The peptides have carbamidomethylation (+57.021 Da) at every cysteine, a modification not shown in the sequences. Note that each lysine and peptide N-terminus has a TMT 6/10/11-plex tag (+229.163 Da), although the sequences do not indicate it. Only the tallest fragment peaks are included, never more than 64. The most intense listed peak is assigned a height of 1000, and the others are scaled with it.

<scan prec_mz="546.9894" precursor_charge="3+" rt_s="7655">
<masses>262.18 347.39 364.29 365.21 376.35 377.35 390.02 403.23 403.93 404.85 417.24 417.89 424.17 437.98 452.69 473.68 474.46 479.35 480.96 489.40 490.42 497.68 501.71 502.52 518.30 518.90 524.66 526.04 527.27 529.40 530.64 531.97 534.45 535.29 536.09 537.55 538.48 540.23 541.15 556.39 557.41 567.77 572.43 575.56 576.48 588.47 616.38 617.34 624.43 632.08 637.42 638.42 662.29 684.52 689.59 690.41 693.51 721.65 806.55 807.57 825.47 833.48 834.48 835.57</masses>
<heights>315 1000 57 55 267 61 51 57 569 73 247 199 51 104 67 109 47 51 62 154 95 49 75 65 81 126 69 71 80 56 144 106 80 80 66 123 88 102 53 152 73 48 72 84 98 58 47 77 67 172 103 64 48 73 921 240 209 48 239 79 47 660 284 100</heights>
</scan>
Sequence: NIVHLPVFLN[Deamidated]SR
Conf.: high, 95%
Molecular formula: C73[13C]4H124N19[15N]O19
Explained intensity: 56%
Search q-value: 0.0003
From protein: Kinase D-interacting substrate of 220 kDa (KIDINS220, Q9ULH0)
Protein positions: 836-847
Organism: Homo sapiens
Neutral mass: 1637.946 Da
Order taken from the database: N1-V3, P6-V7, S11-R12
Explained peaks:
347.39,b4 2+
689.59,b10 2+
833.48,y7
403.93,b5 2+
262.18,y2
834.48,y7 M+1
417.24,y7 2+
806.55,b5
693.51,b4
632.08,b9 2+
556.39,b3
473.68,y8 2+
637.42,y5
575.56,b8 2+
807.57,b5 M+1
557.41,b3 M+1

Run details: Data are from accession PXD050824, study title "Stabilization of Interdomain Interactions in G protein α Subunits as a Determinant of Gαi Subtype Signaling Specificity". The sample derives from Homo sapiens. Peptides were produced with trypsin as the protease. Fragmentation by CID; spectra measured on Orbitrap Fusion. MS2 resolution: low (0.5 m/z tolerance).